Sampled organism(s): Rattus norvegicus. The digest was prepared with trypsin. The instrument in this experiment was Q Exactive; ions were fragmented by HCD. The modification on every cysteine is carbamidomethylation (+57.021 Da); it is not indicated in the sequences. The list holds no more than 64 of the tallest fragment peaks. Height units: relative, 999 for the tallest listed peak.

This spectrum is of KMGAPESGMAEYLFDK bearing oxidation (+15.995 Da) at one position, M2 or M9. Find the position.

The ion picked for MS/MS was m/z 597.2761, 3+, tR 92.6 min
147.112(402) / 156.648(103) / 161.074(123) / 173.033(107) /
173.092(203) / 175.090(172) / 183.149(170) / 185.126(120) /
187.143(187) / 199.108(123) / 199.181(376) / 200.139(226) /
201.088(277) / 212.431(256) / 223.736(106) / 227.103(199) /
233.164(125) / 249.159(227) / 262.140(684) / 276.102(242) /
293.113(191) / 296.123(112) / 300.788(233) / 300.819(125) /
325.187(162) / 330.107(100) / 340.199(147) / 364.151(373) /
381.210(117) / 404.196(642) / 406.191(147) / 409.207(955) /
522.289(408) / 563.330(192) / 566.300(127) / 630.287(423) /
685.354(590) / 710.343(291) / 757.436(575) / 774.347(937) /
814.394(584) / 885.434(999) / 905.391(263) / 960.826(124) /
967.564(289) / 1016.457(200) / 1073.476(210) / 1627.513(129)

Checked against b4 at 404.196, b6 at 630.287 and b8 at 774.347: M2 fits, no fit for M9. M2 carries the modification: KM[+15.9949]GAPESGMAEYLFDK.

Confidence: confident, 99%
Peak assignments: 147.112 [y1] | 173.092 [internal AE-CO] | 199.108 [internal PE-CO] | 201.088 [internal AE] | 227.103 [internal PE] | 262.140 [y2] | 276.102 [internal M[+15.9949]GA] | 293.113 [internal EY] | 340.199 [b4-CH4SO] | 364.151 [internal AEY] | 404.196 [b4] | 409.207 [y3] | 522.289 [y4] | 630.287 [b6] | 685.354 [y5] | 710.343 [b8-CH4SO] | 774.347 [b8] | 814.394 [y6] | 885.434 [y7] | 905.391 [b9]
Probably mixed in: NLPLPPPPPPR [z=2] - 325.187 [b3] | 563.330 [y5] | 757.436 [y7] | 967.564 [y9]